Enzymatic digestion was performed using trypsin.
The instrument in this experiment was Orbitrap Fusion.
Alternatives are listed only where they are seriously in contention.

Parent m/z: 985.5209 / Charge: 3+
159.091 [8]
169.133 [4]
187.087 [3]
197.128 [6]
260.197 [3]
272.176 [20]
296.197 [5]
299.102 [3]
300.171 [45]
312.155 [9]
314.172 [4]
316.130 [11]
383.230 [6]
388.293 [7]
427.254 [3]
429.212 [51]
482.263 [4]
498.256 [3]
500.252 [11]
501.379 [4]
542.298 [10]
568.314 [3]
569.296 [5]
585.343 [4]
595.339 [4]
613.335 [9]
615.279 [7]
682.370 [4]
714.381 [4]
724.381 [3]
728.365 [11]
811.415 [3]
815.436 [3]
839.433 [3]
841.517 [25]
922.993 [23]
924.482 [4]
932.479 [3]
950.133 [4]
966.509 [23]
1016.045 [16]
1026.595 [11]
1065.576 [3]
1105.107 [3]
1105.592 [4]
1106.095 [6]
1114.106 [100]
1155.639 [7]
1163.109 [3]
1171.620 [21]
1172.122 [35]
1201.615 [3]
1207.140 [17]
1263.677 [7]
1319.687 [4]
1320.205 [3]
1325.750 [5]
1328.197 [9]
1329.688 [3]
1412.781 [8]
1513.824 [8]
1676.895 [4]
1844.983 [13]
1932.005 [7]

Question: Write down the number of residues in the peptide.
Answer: Length: 27 residues.

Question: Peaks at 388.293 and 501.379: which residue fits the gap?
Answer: That is a gap of 113.086, so it matches leucine or isoleucine (L/I) (residue mass 113.084).

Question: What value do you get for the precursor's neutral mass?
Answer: Subtract 1.00728 from the m/z and multiply the result by 3: 2953.541 Da.

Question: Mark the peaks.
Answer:
159.091: Imm-W
169.133: int. PV-CO
197.128: int. PV
260.197: y2
272.176: a2
296.197: int. PVV
300.171: b2
312.155: int. DPV
314.172: int. ELA
316.130: int. WE
383.230: int. PVVS
388.293: y3
429.212: b3
500.252: int. WELA
501.379: y4
542.298: b4
585.343: a5
613.335: b5
728.365: b6
841.517: y7
922.993: y17++
924.482: b8
966.509: y18++
1016.045: y19++
1026.595: y9
1065.576: y20++
1105.107: y21-H2O++
1105.592: y21-NH3++
1106.095: y21-NH3++ isotope
1114.106: y21++
1155.639: y10
1163.109: y22-NH3++
1171.620: y22++
1172.122: y22++ isotope
1207.140: y23++
1263.677: y24++
1319.687: y25-NH3++
1325.750: y12
1328.197: y25++
1412.781: y13
1513.824: y14
1676.895: y15
1844.983: y17
1932.005: y18

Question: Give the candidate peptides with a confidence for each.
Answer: IWELADPVVSPAYTSGLEGQPNEIKLK (99%)

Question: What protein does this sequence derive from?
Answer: Coenzyme F420:L-glutamate ligase-like domain-containing protein (CLOSTASPAR_02676, C0D094, [Clostridium] asparagiforme), residues 296 to 322.

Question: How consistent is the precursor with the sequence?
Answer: Since the calculated m/z is 985.5218, the error works out to -1.0 ppm.

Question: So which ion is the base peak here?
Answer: m/z: 1114.106 | Ion: y21++ | Description: the last 21 residues (PVVSPAYTSGLEGQPNEIKLK), charge 2+